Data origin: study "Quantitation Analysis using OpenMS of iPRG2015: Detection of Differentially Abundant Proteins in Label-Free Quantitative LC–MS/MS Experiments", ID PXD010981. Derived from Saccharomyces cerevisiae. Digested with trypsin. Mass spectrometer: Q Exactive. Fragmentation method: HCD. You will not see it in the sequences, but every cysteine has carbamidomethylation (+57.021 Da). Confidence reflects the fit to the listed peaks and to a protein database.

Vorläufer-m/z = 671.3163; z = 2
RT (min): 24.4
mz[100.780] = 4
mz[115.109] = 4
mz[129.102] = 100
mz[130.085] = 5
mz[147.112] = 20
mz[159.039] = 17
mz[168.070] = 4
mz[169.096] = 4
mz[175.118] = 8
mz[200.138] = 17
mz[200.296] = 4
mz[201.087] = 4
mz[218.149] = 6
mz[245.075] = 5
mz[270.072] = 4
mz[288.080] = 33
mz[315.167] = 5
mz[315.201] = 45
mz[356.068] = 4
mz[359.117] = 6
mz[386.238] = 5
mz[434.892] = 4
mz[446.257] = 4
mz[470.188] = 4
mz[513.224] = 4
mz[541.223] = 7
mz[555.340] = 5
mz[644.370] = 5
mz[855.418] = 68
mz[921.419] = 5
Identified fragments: 147.112: y1, 218.149: y2, 315.201: y3, 386.238: y4, 855.418: y9, 159.039: b1, 288.080: b2, 359.117: b3, 129.102: y1-18, 130.085: y1-17, 200.138: y2-18, 270.072: b2-18, 470.188: b4-17, 169.096: int. PA, 201.087: int. EA, 541.223: int. PADDAA
Best candidate: [Carbamyl]-DEAKPADDAAPAK [0.90]
Monoisotopic mass: 1340.6208 Da
Precursor error: -2.1 ppm
Backbone bonds with an ion: 8 of 12
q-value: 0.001
Species: Saccharomyces cerevisiae